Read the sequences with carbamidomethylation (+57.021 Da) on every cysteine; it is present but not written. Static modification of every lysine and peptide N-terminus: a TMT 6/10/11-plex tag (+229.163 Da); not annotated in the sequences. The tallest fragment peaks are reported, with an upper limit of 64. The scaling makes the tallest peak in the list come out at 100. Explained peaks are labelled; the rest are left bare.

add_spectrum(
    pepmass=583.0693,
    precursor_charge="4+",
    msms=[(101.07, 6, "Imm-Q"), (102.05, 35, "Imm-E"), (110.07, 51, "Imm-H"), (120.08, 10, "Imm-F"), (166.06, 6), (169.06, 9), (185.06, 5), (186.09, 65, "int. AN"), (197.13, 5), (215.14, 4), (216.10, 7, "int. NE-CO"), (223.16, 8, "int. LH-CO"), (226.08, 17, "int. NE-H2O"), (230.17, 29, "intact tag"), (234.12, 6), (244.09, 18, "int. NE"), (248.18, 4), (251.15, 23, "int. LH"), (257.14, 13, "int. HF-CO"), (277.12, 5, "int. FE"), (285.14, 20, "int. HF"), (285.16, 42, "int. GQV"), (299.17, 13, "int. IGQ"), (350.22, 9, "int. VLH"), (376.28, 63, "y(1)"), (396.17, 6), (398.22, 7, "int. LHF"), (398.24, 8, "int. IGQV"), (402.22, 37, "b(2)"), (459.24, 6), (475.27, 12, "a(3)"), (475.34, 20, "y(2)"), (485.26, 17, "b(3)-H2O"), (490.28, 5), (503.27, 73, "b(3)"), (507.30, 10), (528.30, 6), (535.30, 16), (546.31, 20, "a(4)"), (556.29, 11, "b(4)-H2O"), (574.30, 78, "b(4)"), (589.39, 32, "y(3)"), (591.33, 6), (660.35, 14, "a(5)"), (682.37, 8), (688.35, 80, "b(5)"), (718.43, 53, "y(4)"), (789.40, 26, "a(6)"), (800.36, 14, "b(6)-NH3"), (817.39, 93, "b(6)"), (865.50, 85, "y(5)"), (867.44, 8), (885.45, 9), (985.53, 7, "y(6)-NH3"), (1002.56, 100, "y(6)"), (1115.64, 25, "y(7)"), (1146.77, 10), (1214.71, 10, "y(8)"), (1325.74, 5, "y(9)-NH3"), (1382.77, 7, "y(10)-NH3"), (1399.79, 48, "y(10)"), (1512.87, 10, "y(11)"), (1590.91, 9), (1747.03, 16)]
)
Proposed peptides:
- GDTANEIGQVLHFENVK: 99%
Chemical formula: C97[13C]8H167N25[15N]2O32
Theoretical neutral mass: 2328.2480 Da
Precursor mass error: +0.1 ppm
Matched intensity: 90%
Bond coverage: 14 of 16
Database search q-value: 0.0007
From protein: Serpin B5 (SERPINB5, P36952)
Protein positions: 48-64
Observed mass: 2328.248 Da
Order taken from the database: G1-D2, G8-Q9

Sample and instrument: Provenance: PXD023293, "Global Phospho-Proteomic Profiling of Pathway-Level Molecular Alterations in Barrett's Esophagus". Source organism: Homo sapiens. Recorded for this sample: material: esophageal biopsy; multiplexed: Barrett's esophagus, paired adjacent normal and non-Barrett's control biopsies. The proteins were cleaved with trypsin. MS used: Q Exactive HF-X. Processing: isotope clusters collapsed and converted to charge 1; other peaks left as measured.